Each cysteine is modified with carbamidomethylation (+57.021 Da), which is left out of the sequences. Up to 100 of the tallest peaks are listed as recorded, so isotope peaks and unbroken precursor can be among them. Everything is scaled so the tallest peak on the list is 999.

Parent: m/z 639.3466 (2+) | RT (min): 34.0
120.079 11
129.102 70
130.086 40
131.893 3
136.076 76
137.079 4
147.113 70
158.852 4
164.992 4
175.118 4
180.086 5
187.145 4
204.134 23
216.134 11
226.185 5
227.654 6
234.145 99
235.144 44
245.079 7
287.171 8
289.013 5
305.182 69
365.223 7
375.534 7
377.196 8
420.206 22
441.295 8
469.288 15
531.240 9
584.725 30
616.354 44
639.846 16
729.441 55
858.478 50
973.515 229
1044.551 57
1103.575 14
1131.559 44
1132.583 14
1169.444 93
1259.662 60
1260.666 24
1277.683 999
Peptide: RVNVFIEDASK [99%]
Precursor error: +0.9 ppm
Share of listed intensity explained: 81%
Backbone bonds with an ion: 7 of 10
Protein: Spermidine synthase (PF3D7_1129000, Q8II73)
Organism: Plasmodium falciparum
Assigned peaks: 1277.683 = prec | 973.515 = b8 | 234.145 = y2 | 147.113 = y1 | 129.102 = y1-H2O | 305.182 = y3 | 1044.551 = b9 | 729.441 = b6 | 858.478 = b7 | 1131.559 = b10 | 616.354 = b5 | 130.086 = y1-NH3 | 420.206 = y4 | 469.288 = b4 | 1103.575 = y10-H2O | 120.079 = immonium F | 216.134 = y2-H2O | 531.240 = y5-H2O | 287.171 = y3-H2O | 441.295 = a4 | 365.223 = b6++

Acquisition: Sample source (organism): Plasmodium falciparum 3D7. Recorded for this sample: strain: 3D7; material: schizont-stage parasites (saponin-lysed infected erythrocytes); treatment: vehicle (DMSO); time: 11 hours labelling, 34 to 45 hours post-invasion; medium: RPMI 1640 with Albumax II; extract: YnMyr-labelled proteins, neutravidin enriched. Proteolysis was carried out with trypsin. Note that the instrument was Q Exactive.